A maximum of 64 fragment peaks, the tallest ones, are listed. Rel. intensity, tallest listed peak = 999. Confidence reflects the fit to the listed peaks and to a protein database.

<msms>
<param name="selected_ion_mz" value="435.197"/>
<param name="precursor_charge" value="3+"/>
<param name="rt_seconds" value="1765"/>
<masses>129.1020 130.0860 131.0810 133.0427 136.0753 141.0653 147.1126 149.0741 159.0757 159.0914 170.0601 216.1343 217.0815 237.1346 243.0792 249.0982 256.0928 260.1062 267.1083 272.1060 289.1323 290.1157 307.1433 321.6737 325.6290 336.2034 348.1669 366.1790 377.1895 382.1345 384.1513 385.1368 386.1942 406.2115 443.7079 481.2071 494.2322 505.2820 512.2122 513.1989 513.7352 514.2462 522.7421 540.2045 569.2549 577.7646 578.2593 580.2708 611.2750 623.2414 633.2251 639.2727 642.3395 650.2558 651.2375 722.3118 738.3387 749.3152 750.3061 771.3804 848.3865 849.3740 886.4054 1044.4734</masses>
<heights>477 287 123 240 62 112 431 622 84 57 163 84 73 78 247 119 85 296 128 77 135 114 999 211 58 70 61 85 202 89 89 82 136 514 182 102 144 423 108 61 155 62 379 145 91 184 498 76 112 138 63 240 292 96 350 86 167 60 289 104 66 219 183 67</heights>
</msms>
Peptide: MQGTDEHVVC(cam)K [99%]
PTMs: carbamidomethylation on C10
Cleavages seen: 9 of 10
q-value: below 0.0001
Organism: Homo sapiens
Neutral mass: 1302.569 Da
Cleavage: one end was not made by the enzyme
Order not shown by the fragments: M1-Q2
Ion assignments: 307.1433 = y2; 406.2115 = y3; 578.2593 = y10-17^2+; 129.1020 = y1-18; 147.1126 = y1; 505.2820 = y4; 522.7421 = y9^2+; 260.1062 = b2; 642.3395 = y5; 130.0860 = y1-17; 243.0792 = b2-17; 133.0427 = imm C(cam); 321.6737 = y5^2+; 377.1895 = y6-18^2+; 577.7646 = y10-18^2+; 886.4054 = y7; 443.7079 = y7^2+; 513.7352 = y9-18^2+; 494.2322 = y8^2+; 386.1942 = y6^2+; 289.1323 = a3; 267.1083 = int EH; 131.0810 = int GT-28; 249.0982 = int EH-18; 290.1157 = y2-17; 141.0653 = int GT-18; 771.3804 = y6; 481.2071 = int DEHV; 382.1345 = int DEH; 366.1790 = int EHV; 159.0757 = int GT; 237.1346 = int HV; 217.0815 = int TD; 336.2034 = int HVV; 1044.4734 = y9; 348.1669 = int EHV-18

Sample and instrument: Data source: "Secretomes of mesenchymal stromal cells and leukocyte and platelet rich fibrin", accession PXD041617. The sample was obtained from Homo sapiens. Sample details: material: L-PRF conditioned medium; extract: conditioned medium, 3 kDa ultrafiltration. The digestion used trypsin. MS/MS on LTQ Orbitrap Elite, fragmentation by HCD.